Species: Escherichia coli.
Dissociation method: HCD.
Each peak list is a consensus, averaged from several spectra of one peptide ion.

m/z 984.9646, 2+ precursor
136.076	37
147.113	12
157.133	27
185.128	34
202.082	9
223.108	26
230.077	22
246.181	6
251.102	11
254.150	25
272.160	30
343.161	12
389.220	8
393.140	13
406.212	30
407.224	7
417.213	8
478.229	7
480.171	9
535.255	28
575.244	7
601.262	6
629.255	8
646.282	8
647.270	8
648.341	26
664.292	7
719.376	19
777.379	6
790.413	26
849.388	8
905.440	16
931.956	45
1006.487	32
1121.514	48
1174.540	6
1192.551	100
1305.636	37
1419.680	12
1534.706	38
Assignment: ALSYN(deam)NIADTDAALEC(cam)VK
Est. probability: 90%
Also possible: ALSYNN(deam)IADTDAALEC(cam)VK 10%
Mods: deamidation on N5 and carbamidomethylation on C16; Theoretical neutral mass: 1967.9146 Da; Share of listed intensity explained: 89%; Source protein: Bifunctional purine biosynthesis protein PurH (purH, P15639); Protein positions: 259-276; Order not fixed by the main ion series: A1-L2
Peaks accounted for (top candidate): 147.113 = y1, 246.181 = y2, 406.212 = y3, 535.255 = y4, 648.341 = y5, 719.376 = y6, 790.413 = y7, 905.440 = y8, 1006.487 = y9, 1121.514 = y10, 1192.551 = y11, 1305.636 = y12, 1419.680 = y13, 1534.706 = y14, 849.388 = y15 2+, 185.128 = b2, 272.160 = b3, 664.292 = b6, 777.379 = b7, 1174.540 = y11-H2O, 254.150 = b3-H2O, 417.213 = b4-H2O, 646.282 = b6-H2O, 647.270 = b6-NH3, 157.133 = a2, 202.082 = int. N(deam)N-CO, 223.108 = int. SY-CO, 230.077 = int. N(deam)N, 251.102 = int. SY, 343.161 = int. N(deam)NI, 393.140 = int. YN(deam)N, 480.171 = int. SYN(deam)N, 136.076 = immonium Y